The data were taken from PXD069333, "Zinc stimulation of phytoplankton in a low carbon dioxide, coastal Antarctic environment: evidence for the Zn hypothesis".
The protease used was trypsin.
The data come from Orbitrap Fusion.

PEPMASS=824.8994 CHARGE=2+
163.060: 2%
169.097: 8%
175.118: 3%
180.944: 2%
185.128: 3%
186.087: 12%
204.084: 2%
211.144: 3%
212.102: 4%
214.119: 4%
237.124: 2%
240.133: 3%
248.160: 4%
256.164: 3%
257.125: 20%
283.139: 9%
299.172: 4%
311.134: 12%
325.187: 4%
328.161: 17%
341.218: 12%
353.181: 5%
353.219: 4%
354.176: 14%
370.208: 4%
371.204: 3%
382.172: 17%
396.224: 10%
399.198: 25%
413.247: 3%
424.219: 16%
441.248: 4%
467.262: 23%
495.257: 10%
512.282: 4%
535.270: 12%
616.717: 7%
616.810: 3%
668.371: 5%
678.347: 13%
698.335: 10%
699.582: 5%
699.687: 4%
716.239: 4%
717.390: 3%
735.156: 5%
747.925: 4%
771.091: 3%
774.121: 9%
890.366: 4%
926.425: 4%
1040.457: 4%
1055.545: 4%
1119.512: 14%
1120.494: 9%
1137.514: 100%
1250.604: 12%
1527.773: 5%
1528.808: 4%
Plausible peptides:
* AAANALPNNNYGTETK | firm
PTMs: none
Calculated mass: 1647.7853 Da
Share of listed intensity explained: 62%
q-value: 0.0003
Fragment ions: {"185.13": "internal AL", "186.09": "internal AN", "211.14": "internal LP", "212.10": "internal PN", "214.12": "b3", "248.16": "y2", "257.13": "internal AAN", "299.17": "internal NAL", "311.13": "b4-NH3", "325.19": "internal LPN", "328.16": "b4", "370.21": "internal ANAL", "371.20": "a5", "382.17": "b5-NH3", "396.22": "internal NALP", "399.20": "b5", "495.26": "b6-NH3", "512.28": "b6", "535.27": "y5", "698.34": "y6", "926.43": "y8", "1040.46": "y9", "1119.51": "y10-H2O", "1120.49": "y10-NH3", "1137.51": "y10", "1250.60": "y11"}